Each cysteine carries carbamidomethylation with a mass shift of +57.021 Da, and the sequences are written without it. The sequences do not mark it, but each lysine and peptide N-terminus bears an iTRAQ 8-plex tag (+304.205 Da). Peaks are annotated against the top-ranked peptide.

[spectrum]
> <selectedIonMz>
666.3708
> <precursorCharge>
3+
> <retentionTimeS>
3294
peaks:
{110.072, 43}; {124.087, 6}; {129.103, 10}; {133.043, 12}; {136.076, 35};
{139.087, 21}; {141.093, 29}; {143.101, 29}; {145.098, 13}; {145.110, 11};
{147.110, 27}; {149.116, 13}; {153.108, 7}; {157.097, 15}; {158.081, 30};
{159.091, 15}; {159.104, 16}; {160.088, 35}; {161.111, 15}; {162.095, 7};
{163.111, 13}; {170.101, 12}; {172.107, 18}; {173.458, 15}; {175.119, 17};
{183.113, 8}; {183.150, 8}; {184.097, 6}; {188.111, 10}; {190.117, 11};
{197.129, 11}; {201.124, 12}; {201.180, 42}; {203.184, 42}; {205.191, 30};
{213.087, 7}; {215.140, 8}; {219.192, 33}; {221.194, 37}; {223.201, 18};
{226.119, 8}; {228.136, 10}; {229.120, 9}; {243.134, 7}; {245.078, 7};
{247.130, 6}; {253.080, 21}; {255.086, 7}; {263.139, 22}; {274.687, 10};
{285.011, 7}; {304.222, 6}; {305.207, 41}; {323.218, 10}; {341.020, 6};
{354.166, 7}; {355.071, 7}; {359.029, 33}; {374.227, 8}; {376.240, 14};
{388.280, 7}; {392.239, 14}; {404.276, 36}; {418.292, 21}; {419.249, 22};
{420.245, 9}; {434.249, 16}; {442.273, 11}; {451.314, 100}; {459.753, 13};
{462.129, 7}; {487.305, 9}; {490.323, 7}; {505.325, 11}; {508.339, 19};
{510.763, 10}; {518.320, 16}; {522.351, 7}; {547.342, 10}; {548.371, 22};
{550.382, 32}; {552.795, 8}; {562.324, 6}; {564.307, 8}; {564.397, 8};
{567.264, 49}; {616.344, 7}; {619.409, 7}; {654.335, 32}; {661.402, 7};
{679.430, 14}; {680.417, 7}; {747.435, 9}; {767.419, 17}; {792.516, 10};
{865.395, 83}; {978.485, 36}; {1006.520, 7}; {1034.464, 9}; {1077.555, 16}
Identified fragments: y1 +K at 451.314, y2 +V at 550.382, y3 +E at 679.430, y4 +L at 792.516, b1 +V at 404.276, b2 +C at 564.307, b5 +EGD at 865.395, b6 +I at 978.485, b7 +V at 1077.555, y3-H2O at 661.402, imm. C(cam) at 133.043, whole tag at 305.207
Best hit: VCEGDIVQLEVK [99%]
PTMs: only the fixed ones
Formula: C73[13C]14H149N21[15N]2O27S
Calculated monoisotopic mass: 1996.1124 Da
Precursor mass error: -10.9 ppm
Matched intensity: 23%
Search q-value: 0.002
Measured neutral mass: 1996.091 Da

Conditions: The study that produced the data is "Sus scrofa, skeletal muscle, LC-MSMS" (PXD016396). The sample comes from Sus scrofa domesticus. Proteins were subjected to digestion with trypsin. Peptides were fragmented with HCD and the spectra were recorded on Orbitrap Fusion.